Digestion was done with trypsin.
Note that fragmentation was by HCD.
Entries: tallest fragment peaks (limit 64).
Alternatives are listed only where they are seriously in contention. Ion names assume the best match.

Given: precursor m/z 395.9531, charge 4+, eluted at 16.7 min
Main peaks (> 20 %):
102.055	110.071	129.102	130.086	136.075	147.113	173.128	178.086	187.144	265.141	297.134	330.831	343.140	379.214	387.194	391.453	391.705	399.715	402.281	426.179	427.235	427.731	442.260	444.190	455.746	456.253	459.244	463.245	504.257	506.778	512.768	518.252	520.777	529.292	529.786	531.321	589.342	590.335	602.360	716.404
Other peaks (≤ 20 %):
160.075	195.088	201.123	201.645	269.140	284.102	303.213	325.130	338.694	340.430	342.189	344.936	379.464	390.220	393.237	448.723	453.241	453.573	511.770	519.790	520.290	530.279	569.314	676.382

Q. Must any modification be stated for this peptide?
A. Yes. Reportable: acetylation on the N-terminus.

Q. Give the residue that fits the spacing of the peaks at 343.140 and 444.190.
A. The observed gap, 101.050, agrees with the residue mass of threonine (T), 101.048.

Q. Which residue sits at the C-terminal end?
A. The residue is lysine (K).

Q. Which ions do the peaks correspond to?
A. 102.06 E immonium | 110.07 H immonium | 129.10 y(1)-H2O | 130.09 y(1)-NH3 | 136.08 Y immonium | 147.11 y(1) | 178.09 a(1) | 195.09 int(GH) | 201.65 y(3)++ | 303.21 y(2) | 325.13 b(2)-H2O | 343.14 b(2) | 391.45 parent-H2O++++ | 391.71 parent-H2O++++ iso1 | 402.28 y(3) | 426.18 b(3)-H2O | 427.24 y(7)++ | 444.19 b(3) | 455.75 y(8)++ | 456.25 int(AEVR) | 459.24 y(12)+++ | 504.26 y(9)-NH3++ | 512.77 y(9)++ | 531.32 y(4) | 569.31 y(10)++ | 602.36 y(5) | 716.40 y(6)

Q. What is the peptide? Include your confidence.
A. [Acetyl]-YHTINGHNAEVRK
ID confidence: near certain, 99%
Competing matches: none

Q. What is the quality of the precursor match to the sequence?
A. m/z calculated: 395.9537. Resulting error: -1.4 ppm.

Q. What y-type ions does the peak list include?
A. y1, y2, y3, y4, y5, y6, y7, y8, y9, y10 and y12.